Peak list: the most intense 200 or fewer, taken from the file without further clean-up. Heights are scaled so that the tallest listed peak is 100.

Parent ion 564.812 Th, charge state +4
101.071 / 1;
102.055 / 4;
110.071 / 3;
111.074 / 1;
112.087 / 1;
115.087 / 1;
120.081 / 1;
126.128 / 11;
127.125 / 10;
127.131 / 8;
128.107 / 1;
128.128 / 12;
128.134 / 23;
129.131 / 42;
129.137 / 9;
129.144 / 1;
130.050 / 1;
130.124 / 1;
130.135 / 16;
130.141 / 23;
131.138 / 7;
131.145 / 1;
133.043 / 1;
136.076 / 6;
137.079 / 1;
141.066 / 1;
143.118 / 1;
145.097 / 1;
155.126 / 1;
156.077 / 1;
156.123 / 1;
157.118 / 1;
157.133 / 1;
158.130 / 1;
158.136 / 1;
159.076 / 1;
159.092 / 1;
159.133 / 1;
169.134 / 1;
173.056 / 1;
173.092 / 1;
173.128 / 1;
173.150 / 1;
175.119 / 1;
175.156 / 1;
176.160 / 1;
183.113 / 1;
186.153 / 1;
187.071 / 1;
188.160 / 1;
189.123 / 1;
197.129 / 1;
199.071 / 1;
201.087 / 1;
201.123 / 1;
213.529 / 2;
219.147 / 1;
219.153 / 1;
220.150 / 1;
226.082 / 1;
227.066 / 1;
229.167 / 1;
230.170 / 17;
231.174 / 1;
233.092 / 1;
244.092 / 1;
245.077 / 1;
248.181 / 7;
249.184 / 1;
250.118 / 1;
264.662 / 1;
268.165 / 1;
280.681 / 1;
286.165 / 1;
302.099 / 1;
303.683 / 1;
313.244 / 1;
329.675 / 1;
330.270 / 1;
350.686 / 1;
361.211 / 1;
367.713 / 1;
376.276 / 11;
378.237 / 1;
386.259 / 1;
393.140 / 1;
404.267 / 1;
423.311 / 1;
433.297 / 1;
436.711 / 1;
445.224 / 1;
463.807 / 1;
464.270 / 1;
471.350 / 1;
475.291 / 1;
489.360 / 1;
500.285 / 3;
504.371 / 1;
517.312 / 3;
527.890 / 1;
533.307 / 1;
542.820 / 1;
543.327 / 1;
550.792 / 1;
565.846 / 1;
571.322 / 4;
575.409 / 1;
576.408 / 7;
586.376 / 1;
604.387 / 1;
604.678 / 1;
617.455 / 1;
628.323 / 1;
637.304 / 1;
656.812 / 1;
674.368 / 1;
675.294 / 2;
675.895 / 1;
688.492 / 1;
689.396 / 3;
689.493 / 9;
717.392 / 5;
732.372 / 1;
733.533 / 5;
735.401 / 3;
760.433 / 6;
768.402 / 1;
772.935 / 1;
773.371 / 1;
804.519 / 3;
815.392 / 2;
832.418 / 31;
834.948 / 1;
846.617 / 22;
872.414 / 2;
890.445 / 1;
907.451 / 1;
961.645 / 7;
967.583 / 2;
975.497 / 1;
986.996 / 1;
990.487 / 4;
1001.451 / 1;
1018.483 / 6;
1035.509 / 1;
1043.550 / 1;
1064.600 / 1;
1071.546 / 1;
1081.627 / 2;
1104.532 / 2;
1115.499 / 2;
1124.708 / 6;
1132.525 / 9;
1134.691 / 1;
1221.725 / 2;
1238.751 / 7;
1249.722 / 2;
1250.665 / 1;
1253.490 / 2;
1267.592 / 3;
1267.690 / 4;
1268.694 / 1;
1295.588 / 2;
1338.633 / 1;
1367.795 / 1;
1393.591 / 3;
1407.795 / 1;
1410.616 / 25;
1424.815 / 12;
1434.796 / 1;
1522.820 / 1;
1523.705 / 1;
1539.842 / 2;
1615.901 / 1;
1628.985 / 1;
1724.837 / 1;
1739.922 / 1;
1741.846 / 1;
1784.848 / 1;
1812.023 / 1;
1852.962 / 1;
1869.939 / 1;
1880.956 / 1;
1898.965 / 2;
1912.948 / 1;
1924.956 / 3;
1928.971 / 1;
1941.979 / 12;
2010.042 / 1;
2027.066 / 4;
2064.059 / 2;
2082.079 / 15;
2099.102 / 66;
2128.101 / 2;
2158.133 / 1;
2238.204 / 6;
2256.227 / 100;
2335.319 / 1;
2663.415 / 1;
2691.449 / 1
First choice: [+229.1629]-MRAEDGENYDIK[+229.1629]K[+229.1629]
Reliability: 99%
Calculated mass: 2255.2189 Da
Share of listed intensity explained: 68%
Bond coverage: 12 of 12
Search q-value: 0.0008
Protein: Tubulin-specific chaperone A (TBCA, O75347)
Taxon: Homo sapiens
Fragment ions: imm E (102.055) | imm R-NH3 (112.087) | reporter ion (126.128) | reporter ion (127.125) | reporter ion (127.131) | reporter ion (128.128) | reporter ion (128.134) | reporter ion (129.131) | reporter ion (129.137) | reporter ion (129.144) | reporter ion (130.135) | reporter ion (130.141) | reporter ion (131.138) | reporter ion (131.145) | imm Y (136.076) | imm Y iso1 (137.079) | tag ion (230.170) | tag ion iso1 (231.174) | b3-NH3 2+ (286.165) | internal EDG (302.099) | b4-NH3 2+ (350.686) | b1 (361.211) | y1 (376.276) | internal NYD (393.140) | b6-NH3 2+ (436.711) | b6 2+ (445.224) | b2-NH3 (500.285) | b2 (517.312) | b3-NH3 (571.322) | internal DIK[+229.1629] (586.376) | a4 (689.396) | b4 (717.392) | y2 (733.533) | b5-NH3 (815.392) | b5 (832.418) | y10 2+ (834.948) | y3 (846.617) | b6-NH3 (872.414) | y4 (961.645) | a7 (990.487) | b7-NH3 (1001.451) | b7 (1018.483) | a8 (1104.532) | b8-NH3 (1115.499) | y5 (1124.708) | b8 (1132.525) | y6-NH3 (1221.725) | y6 (1238.751) | a9 (1267.592) | b9 (1295.588) | y7 (1367.795) | b10-NH3 (1393.591) | y8-NH3 (1407.795) | b10 (1410.616) | y8 (1424.815) | y9-NH3 (1522.820) | b11 (1523.705) | y9 (1539.842) | y11 (1739.922) | a12 (1852.962) | b12 (1880.956) | precursor (2256.227)

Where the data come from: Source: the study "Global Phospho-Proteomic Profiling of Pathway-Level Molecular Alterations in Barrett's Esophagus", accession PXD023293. Material from Homo sapiens was analysed. Pilot study mapping proteome and phosphoproteome changes in Barrett's esophagus lesions versus paired adjacent normal squamous tissue and biopsies from non-Barrett's patients. Two cohorts of ten biopsies each (discovery, deeply fractionated; validation, shallow) were TMT-multiplexed, with phosphopeptide enrichment. Enzymatic digestion was performed using trypsin. Spectra from Q Exactive HF-X. Fragment m/z values are singly charged equivalents where a charge could be assigned, and as recorded otherwise.